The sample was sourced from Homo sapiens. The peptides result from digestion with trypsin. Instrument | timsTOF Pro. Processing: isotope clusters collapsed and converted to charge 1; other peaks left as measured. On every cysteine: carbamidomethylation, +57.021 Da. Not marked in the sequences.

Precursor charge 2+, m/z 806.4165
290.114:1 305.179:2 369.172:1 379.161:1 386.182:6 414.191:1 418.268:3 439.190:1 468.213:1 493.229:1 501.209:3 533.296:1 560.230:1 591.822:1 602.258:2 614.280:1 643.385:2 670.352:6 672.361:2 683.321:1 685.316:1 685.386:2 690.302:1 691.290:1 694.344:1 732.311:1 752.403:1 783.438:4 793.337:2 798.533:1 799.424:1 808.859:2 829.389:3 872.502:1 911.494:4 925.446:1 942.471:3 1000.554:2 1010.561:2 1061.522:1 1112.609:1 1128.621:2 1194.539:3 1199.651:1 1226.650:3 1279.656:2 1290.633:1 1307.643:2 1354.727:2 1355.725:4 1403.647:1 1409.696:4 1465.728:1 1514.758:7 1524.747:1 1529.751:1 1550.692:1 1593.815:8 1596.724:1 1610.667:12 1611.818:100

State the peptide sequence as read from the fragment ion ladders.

Precursor neutral mass is 1610.818 Da (m/z 806.4165, charge state 2+).

y ions in order from the C-terminus, measured from water plus a proton (19.018):
y(n) 305.179: +286.161 = residues not identified by this step
y(n) 418.268: +113.089 = L/I
y(n) 533.296: +115.028 = D
y(n) 670.352: +137.056 = H
y(n) 783.438: +113.086 = L/I
y(n) 911.494: +128.056 = Q
y(n) 1010.561: +99.067 = V
y(n) 1226.650: +216.089 = a gap that may be D + T, or E + S (this step gives no order)
y(n) 1354.727: +128.077 = K
y(n) 1514.758: +160.031 = C(+57.02)
Delta mass, final y ion to intact peptide (MH+): 97.07 = P

b ions, from the N-terminus, starting at a proton (1.007):
b(n) 386.182: +385.175 = residues not identified by this step
b(n) 501.209: +115.027 = D
b(n) 602.258: +101.049 = T
b(n) 829.389: +227.131 = a gap that may be A + R, or L/I + N, or Q + V (this step gives no order)
b(n) 942.471: +113.082 = L/I
b(n) 1194.539: +252.068 = a gap that may be D + H (this step gives no order)

These steps get as far as PCKDTVQLHDL[286.161], leaving the gaps open. Each L may be isoleucine.

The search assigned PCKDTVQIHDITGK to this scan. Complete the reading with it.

286.161 Da is TGK, whose residues add up to 286.164.
Whole peptide: calculated 1610.809 Da, measured 1610.818.

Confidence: strong
Peaks accounted for:
  1611.82 precursor
  1514.76 y13
  670.35 y6
  386.18 b3
  911.49 y8
  1355.73 y12 13C
  783.44 y7
  829.39 b7
  418.27 y4
  1226.65 y11
  1194.54 b10
  501.21 b4
  942.47 b8
  1354.73 y12
  1010.56 y9
  1307.64 b11
  305.18 y3
  602.26 b5
  1061.52 b9-18
  925.45 b8-17
  1465.73 b13
  533.30 y5
  683.32 b6-18
  1290.63 b11-17